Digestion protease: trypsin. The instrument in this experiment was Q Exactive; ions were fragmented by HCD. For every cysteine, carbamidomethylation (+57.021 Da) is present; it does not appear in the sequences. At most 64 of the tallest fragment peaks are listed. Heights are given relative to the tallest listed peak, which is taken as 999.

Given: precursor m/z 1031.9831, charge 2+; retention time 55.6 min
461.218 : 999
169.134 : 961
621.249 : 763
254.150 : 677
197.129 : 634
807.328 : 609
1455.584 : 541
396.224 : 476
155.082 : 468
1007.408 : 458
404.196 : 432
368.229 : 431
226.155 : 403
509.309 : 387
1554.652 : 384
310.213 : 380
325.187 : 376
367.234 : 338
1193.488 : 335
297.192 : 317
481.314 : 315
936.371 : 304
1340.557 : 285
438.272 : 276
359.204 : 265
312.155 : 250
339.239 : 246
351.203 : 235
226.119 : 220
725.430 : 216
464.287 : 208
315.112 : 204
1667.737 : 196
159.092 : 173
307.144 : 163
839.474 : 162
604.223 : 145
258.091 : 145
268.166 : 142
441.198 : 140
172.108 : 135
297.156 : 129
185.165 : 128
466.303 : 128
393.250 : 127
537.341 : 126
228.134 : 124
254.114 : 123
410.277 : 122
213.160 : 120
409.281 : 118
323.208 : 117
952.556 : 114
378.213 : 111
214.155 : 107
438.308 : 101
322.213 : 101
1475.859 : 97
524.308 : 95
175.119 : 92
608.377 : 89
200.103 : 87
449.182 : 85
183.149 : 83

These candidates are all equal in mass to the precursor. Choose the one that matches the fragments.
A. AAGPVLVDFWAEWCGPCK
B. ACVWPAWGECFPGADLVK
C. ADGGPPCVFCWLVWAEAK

Option: A; peptide: AAGPVLVDFWAEWCGPCK. b and y ion matches: 17 for A, 0 for B and 0 for C.

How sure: near certain, 99%
Interpreted peaks:
155.082: int GP
159.092: Imm-W
169.134: int PV-CO
172.108: a3
185.165: int VL-CO
197.129: int PV
200.103: b3
213.160: int VL
226.119: int AGP
254.150: int GPV
258.091: int PC
297.156: b4
307.144: y2
310.213: int PVL
315.112: int CGP
325.187: int AGPV
367.234: int GPVL
368.229: a5
378.213: b5-H2O
396.224: b5
404.196: y3
409.281: int PVLV
449.182: int DFW
461.218: y4
481.314: a6
509.309: b6
524.308: int PVLVD
604.223: y5-NH3
608.377: b7
621.249: y5
807.328: y6
936.371: y7
1007.408: y8
1193.488: y9
1340.557: y10
1455.584: y11
1554.652: y12
1667.737: y13